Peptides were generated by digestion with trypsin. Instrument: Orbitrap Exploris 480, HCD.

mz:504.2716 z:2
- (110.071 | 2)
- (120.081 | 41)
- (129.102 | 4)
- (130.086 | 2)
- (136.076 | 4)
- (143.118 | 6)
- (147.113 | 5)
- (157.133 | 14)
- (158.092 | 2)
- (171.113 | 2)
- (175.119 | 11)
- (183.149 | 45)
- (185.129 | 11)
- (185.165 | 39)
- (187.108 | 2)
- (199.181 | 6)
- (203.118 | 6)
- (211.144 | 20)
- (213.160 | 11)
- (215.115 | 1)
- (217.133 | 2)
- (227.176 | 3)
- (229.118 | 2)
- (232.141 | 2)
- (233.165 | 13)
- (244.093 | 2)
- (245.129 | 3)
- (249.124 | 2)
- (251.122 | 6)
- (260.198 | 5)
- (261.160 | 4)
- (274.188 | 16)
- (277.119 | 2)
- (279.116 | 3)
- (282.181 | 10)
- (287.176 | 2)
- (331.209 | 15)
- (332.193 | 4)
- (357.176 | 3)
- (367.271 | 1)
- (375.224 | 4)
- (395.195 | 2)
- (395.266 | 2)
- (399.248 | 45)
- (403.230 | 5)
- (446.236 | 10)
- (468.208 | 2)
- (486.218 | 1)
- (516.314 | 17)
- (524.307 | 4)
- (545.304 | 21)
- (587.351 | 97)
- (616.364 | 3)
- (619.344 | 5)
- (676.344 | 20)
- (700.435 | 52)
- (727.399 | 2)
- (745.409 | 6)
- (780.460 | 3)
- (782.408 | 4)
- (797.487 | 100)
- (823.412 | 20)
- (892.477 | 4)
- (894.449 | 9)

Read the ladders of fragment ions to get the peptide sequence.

The precursor, m/z 504.2716 with charge state 2+, has neutral mass 1006.529 Da.

y ions read from the C-terminal end; the starting point is water plus a proton (19.018):
y1 175.119: +156.101 = R
y2 232.141: +57.022 = G
y3 331.209: +99.068 = V
y4 446.236: +115.027 = D
y5 545.304: +99.068 = V
y6 676.344: +131.040 = M
y7 823.412: +147.068 = F
y8 894.449: +71.037 = A
Beyond the last y ion, up to the whole peptide (MH+): 113.09 = L/I

In the b series, reading runs from the N-terminus and begins at a proton (1.007):
b2 185.129: +184.122 = perhaps A + L/I (order unknown)
b3 332.193: +147.064 = F

Peptide: LAFMVDVGR | calculated mass: 1006.527 Da. These steps cannot tell L from I.

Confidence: 99%
Fragment ions: 175.119 (y1), 232.141 (y2), 331.209 (y3), 446.236 (y4), 545.304 (y5), 676.344 (y6), 823.412 (y7), 894.449 (y8), 185.129 (b2), 332.193 (b3), 158.092 (y1-NH3), 215.115 (y2-NH3), 157.133 (a2), 120.081 (imm. F)